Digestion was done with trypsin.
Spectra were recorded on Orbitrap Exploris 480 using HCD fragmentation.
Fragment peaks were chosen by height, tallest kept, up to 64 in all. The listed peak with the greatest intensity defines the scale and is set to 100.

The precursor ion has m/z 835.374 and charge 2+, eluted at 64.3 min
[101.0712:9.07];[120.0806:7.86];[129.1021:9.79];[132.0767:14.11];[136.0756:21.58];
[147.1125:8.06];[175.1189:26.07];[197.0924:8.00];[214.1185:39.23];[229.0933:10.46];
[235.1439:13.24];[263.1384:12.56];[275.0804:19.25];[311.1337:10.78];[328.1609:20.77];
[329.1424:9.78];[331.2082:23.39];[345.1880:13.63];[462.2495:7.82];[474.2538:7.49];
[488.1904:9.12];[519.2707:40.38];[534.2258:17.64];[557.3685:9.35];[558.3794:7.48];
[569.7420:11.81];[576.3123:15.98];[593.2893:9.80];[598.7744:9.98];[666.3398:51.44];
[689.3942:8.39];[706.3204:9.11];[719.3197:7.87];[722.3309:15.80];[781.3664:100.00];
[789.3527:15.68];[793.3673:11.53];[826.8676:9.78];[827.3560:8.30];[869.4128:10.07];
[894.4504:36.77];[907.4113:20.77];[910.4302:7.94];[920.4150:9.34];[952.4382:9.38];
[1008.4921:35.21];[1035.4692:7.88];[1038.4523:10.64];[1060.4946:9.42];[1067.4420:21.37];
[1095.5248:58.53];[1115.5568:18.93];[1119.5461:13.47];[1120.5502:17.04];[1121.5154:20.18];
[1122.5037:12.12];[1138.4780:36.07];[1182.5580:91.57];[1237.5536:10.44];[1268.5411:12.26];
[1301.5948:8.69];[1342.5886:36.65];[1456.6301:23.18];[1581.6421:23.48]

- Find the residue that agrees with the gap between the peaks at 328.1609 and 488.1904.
  It works out to 160.0295, which fits cysteine (C) with carbamidomethylation (residue mass 160.0306).

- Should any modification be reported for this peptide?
  Yes, it has carbamidomethylation on C4.

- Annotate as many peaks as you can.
  175.1189 [y1] | 331.2082 [y3] | 462.2495 [y4] | 519.2707 [y5] | 666.3398 [y6] | 781.3664 [y7] | 894.4504 [y8] | 1008.4921 [y9] | 1095.5248 [y10] | 1182.5580 [y11] | 1342.5886 [y12] | 1456.6301 [y13] | 214.1185 [b2] | 328.1609 [b3] | 488.1904 [b4] | 197.0924 [b2-NH3] | 311.1337 [b3-NH3] | 826.8676 [prec-NH3++] | 229.0933 [int. NN] | 275.0804 [int. NC(cam)] | 120.0806 [immonium F]

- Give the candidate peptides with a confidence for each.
  #1 VNNC(cam)SSNIDFGMGVR	very strong, 99%
Apparently also in the isolation window: RPDGTFDYDAVETMNAESTNGSK [z=3] - 147.1125 [y1] | 593.2893 [y6] | 722.3309 [y7] | 789.3527 [b7] | 793.3673 [y8] | 907.4113 [y9] | 1038.4523 [y10] | 1067.4420 [b9] | 1138.4780 [b10] | 1237.5536 [b11] | 1268.5411 [y12]